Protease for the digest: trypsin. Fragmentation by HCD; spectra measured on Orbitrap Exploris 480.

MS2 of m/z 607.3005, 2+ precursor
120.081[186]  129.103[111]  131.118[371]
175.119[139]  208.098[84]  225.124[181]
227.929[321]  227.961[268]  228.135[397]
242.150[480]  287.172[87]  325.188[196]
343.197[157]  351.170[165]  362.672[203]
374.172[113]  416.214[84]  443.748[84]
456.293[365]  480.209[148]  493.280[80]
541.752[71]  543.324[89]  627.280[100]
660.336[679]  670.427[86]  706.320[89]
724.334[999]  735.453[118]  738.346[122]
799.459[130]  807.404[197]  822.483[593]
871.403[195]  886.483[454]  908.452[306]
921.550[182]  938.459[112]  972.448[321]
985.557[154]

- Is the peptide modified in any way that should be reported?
  Yes. Modification(s): oxidation on M8.

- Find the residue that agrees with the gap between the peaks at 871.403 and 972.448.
  A residue mass of 101.048, that of threonine (T), matches the observed gap of 101.045.

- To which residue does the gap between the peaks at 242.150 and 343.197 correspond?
  The gap equals 101.047 and corresponds to threonine (T), which has a residue mass of 101.048.

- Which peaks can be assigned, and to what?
  351.170  y3
480.209  y4
627.280  y5
724.334  y6
362.672  y6++
871.403  y7
972.448  y8
242.150  b2
343.197  b3
129.103  y1-H2O
287.172  y3-CH4SO
416.214  y4-CH4SO
660.336  y6-CH4SO
706.320  y6-H2O
807.404  y7-CH4SO
908.452  y8-CH4SO
541.752  y9-H2O++
225.124  b2-NH3
325.188  b3-H2O
374.172  int PFE
120.081  F immonium

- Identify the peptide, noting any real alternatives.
  LQTFPFEM[Oxidation]GK
Certainty: confident, 99%